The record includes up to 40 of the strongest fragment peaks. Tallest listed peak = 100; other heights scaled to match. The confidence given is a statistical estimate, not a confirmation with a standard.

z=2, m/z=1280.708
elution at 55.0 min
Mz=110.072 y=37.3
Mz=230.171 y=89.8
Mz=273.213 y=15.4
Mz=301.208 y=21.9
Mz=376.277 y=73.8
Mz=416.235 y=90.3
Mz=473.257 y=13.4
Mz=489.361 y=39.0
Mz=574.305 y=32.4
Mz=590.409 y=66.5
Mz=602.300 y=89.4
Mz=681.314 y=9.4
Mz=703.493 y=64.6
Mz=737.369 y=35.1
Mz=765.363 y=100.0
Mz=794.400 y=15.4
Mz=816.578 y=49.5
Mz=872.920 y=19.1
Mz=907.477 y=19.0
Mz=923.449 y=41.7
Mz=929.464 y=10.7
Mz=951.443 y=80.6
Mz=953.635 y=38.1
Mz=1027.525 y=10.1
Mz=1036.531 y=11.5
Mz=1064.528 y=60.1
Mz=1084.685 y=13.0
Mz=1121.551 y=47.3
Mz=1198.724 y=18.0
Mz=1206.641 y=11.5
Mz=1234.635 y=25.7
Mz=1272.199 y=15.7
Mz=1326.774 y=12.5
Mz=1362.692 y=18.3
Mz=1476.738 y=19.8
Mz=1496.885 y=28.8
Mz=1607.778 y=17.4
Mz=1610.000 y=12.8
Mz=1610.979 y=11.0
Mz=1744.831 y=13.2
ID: [+229.1629]-ADGEYWLGLQNMHLLTLK[+229.1629], probability 0.99
Mods: a TMT 6/10/11-plex tag on the N-terminus and a TMT 6/10/11-plex tag on K18 | Chemical formula: C112[13C]8H188N26[15N]2O31S | Calculated monoisotopic mass: 2559.3925 Da | Matched intensity: 95% | Cleavages seen: 17 of 17 | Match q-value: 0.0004 | Organism: Homo sapiens | Order taken from the database: none
Labelled peaks:
110.072 → immonium H
230.171 → intact tag
273.213 → a(1)
301.208 → b(1)
376.277 → y(1)
416.235 → b(2)
473.257 → b(3)
489.361 → y(2)
574.305 → a(4)
590.409 → y(3)
602.300 → b(4)
703.493 → y(4)
737.369 → a(5)
765.363 → b(5)
816.578 → y(5)
872.920 → b(13)(2+)
923.449 → a(6)
929.464 → b(14)(2+)
951.443 → b(6)
953.635 → y(6)
1027.525 → b(16)-18(2+)
1036.531 → b(16)(2+)
1064.528 → b(7)
1084.685 → y(7)
1121.551 → b(8)
1198.724 → y(8)
1206.641 → a(9)
1234.635 → b(9)
1272.199 → p-17(2+)
1326.774 → y(9)
1362.692 → b(10)
1476.738 → b(11)
1496.885 → y(11)
1607.778 → b(12)
1744.831 → b(13)

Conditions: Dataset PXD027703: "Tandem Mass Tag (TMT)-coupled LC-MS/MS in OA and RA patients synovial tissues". Derived from Homo sapiens. Conditions of this sample: run type: fraction series; material: synovial tissue; mixed groups: rheumatoid arthritis pools and osteoarthritis pools; extract: high pH reversed-phase peptide fraction. Proteolysis: trypsin. Run on Q Exactive, fragmented with HCD.